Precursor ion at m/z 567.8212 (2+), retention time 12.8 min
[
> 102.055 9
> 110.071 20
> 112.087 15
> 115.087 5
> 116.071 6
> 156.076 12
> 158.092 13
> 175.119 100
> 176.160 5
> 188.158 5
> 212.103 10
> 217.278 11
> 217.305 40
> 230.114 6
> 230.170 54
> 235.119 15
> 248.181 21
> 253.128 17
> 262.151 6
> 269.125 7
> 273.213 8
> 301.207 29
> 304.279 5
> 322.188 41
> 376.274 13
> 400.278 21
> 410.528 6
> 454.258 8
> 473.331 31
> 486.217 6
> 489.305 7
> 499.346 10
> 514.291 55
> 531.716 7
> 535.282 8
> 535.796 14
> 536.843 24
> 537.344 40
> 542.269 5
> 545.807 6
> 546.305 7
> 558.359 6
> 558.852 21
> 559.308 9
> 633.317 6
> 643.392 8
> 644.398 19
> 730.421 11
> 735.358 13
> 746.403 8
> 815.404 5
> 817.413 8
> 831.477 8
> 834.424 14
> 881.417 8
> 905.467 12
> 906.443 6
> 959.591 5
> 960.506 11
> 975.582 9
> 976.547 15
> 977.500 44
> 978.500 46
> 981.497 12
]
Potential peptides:
* [+229.1629]-AVVSGSTER: 99%
Monoisotopic mass: 1133.6243 Da
Precursor error: +3.1 ppm
Share of listed intensity explained: 33%
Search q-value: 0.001
Species: Rattus norvegicus
Precursor neutral mass: 1133.628 Da
Stretches of unproven order: S4-G5
Fragment annotation: {"102.06": "E immonium", "112.09": "R-NH3 immonium", "158.09": "y1-NH3", "175.12": "y1", "230.17": "tag ion", "273.21": "a1", "301.21": "b1", "400.28": "b2", "499.35": "b3", "559.31": "p-NH3++", "643.39": "b5", "730.42": "b6", "735.36": "y7", "817.41": "y8-NH3", "831.48": "b7", "834.42": "y8", "960.51": "b8"}

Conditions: The sample is from Rattus norvegicus. Conditions of this sample: material: adenohypophysis; multiplexed conditions: negative control and GnRH (gonadorelin) treated. Proteolytic enzyme: trypsin. The fragmentation method was HCD, and the measurements were made on Q Exactive HF.